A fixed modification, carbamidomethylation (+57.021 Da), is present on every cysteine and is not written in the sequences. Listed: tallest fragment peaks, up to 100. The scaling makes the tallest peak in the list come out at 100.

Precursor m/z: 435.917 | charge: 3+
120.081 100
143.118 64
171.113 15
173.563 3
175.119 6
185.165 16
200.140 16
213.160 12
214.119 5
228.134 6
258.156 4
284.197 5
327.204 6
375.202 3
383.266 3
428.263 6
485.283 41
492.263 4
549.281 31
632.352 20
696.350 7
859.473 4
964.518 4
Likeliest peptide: GILVNIFGGIM[+15.9949]R - very high
Modifications: oxidation on M11
Calculated monoisotopic mass: 1304.7275 Da
Intensity explained: 98%
Cleavages seen: 7 of 11
Organism: Paracoccus denitrificans
Order not fixed by the main ion series: G1-I2, N5-I6, G9-M11
Fragment ions: imm. F (120.081) | a2 (143.118) | b2 (171.113) | y1 (175.119) | internal LV-CO (185.165) | internal NI-CO (200.140) | internal LV (213.160) | internal VN (214.119) | internal NI (228.134) | y2-CH4SO (258.156) | b3 (284.197) | internal LVN (327.204) | internal NIF (375.202) | b4 (383.266) | y4-CH4SO (428.263) | y5-CH4SO (485.283) | y4 (492.263) | y5 (549.281) | y6-CH4SO (632.352) | y6 (696.350) | y8-CH4SO (859.473)

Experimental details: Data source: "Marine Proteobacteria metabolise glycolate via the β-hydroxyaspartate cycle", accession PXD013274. The sample under study is from Paracoccus denitrificans PD1222. Sample details: strain: PD1222; material: cells; time: mid-exponential phase; extract: SDS lysate, tryptic peptides (SP3). Proteins were cut into peptides with trypsin. Note that the instrument was Q Exactive.